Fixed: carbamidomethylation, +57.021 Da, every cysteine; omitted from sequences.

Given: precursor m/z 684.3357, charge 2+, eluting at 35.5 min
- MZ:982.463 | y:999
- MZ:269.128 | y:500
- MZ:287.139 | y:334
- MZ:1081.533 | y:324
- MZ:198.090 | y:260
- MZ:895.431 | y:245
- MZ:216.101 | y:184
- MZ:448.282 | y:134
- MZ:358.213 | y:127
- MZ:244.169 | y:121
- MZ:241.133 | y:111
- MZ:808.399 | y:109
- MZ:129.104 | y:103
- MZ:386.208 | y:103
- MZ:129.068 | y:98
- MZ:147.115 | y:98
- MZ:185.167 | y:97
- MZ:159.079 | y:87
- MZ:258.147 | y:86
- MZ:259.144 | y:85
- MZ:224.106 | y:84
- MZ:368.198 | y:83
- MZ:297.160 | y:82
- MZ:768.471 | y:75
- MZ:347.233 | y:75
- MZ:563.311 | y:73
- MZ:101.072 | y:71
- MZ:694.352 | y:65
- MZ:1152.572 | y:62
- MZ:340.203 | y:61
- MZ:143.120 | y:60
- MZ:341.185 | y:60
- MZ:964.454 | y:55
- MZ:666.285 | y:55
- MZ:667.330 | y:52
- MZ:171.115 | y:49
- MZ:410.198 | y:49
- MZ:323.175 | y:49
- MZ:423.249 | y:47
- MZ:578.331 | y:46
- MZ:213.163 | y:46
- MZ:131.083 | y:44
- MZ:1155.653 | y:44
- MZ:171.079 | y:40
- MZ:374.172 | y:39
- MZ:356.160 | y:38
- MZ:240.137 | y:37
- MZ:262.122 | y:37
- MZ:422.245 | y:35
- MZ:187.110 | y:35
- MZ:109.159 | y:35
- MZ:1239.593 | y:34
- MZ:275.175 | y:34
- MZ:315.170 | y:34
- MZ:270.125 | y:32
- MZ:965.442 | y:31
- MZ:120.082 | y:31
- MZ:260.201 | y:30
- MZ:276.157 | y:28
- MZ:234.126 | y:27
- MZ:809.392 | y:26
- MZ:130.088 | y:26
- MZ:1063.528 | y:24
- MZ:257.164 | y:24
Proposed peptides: {"GASAVSSNMDTSLK": "99%"}
Modifications: none | Backbone bonds with an ion: 12 of 13 | Observed mass: 1366.657 Da | Residues whose order the peaks leave open: G1-A2
Peaks accounted for: 147.115 y(1) | 260.201 y(2) | 347.233 y(3) | 448.282 y(4) | 563.311 y(5) | 694.352 y(6) | 808.399 y(7) | 895.431 y(8) | 982.463 y(9) | 1081.533 y(10) | 1152.572 y(11) | 129.068 b(2) | 216.101 b(3) | 287.139 b(4) | 386.208 b(5) | 129.104 y(1)-H2O | 130.088 y(1)-NH3 | 964.454 y(9)-H2O | 965.442 y(9)-NH3 | 1063.528 y(10)-H2O | 198.090 b(3)-H2O | 269.128 b(4)-H2O | 368.198 b(5)-H2O | 101.072 a(2) | 259.144 a(4) | 358.213 a(5) | 131.083 internal AS-CO | 143.120 internal AV-CO | 159.079 internal AS | 171.115 internal AV | 187.110 internal VS | 240.137 internal SAV-H2O | 258.147 internal SAV

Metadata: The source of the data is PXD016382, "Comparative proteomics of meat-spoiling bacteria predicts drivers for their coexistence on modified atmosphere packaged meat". The sample: material: bacterial cells; medium: meat simulation medium; time: exponential growth phase. Enzyme: trypsin. These are HCD spectra acquired on Q Exactive HF-X.